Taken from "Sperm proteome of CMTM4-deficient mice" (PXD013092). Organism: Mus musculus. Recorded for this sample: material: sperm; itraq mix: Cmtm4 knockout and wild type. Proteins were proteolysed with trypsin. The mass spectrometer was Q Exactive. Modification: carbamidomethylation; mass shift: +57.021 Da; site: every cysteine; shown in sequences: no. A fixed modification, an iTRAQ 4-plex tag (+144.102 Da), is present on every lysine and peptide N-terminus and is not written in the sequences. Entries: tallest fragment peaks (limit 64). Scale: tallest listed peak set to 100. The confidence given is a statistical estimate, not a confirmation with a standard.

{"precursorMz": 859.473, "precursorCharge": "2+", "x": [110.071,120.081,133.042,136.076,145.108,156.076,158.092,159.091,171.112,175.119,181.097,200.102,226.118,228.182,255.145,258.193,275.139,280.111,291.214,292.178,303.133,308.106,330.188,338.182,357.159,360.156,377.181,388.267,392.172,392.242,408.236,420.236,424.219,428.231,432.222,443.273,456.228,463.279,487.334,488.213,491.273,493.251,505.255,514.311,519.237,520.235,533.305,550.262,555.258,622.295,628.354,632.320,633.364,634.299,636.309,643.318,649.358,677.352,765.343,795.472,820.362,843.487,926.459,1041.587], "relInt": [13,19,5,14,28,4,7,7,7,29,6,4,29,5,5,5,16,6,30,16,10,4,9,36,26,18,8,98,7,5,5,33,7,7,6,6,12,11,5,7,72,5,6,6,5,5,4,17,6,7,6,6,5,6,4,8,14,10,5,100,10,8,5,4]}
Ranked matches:
1) FQAWPTPQMVPK, confident
Modifications: only the fixed ones; Chemical formula: C76[13C]6H124N18[15N]2O18S; Theoretical neutral mass: 1716.9265 Da; Bonds covered: 8 of 11; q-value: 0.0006; Species: Mus musculus
Peak assignments: 388.267 = y2 | 491.273 = b3 | 420.236 = b2 | 291.214 = y1 | 145.108 = tag ion | 357.159 = int PQM | 120.081 = Imm-F | 292.178 = b1 | 649.358 = a4 | 456.228 = int PQMV | 463.279 = a3 | 677.352 = b4 | 843.487 = y6 | 159.091 = Imm-W | 424.219 = int PTPQ | 555.258 = int PTPQM | 487.334 = y3 | 392.242 = a2 | 1041.587 = y8